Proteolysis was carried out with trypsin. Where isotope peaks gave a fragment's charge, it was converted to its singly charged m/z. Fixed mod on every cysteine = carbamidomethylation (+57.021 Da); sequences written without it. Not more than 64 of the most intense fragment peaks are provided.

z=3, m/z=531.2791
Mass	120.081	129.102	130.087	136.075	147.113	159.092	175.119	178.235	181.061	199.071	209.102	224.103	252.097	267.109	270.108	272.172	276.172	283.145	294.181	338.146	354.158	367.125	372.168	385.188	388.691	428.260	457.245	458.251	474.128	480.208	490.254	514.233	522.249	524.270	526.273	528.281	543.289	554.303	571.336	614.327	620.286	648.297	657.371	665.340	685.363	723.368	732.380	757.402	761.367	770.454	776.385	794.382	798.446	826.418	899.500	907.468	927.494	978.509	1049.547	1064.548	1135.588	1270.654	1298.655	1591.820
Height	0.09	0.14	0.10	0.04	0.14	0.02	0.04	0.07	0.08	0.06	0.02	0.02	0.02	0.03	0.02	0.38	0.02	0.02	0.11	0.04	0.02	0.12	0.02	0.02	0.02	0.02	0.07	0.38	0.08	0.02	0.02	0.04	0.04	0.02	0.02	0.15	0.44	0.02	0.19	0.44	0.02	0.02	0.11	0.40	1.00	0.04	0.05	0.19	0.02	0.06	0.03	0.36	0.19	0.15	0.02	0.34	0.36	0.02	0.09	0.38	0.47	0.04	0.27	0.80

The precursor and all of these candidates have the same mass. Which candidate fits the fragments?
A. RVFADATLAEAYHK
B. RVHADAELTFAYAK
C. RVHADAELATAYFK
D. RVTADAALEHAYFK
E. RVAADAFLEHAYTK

Answer: D
The number of matched b and y ions is 2 for A, 2 for B, 8 for C, 19 for D and 2 for E.

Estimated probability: 0.99
Peaks accounted for:
685.363  b7+
1591.820  prec+
1135.588  b11+
614.327  b6+
543.289  b5+
665.340  y5+
1064.548  b10+
794.382  y6+
927.494  b9+
907.468  y7+
1298.655  b12+
798.446  b8+
528.281  y4+
147.113  y1+
129.102  y1-H2O+
294.181  y2+
657.371  a7+
130.087  y1-NH3+
120.081  b2-NH3++
1049.547  y9+
457.245  y3+
770.454  a8+
723.368  b13++
136.075  Y immonium
338.146  int(EHA)
1270.654  a12+
267.109  int(EH)
978.509  y8+
372.168  int(HAY)
428.260  b4+
209.102  int(HA)
388.691  y6-H2O++
899.500  a9+
524.270  b10-NH3++
276.172  y2-H2O+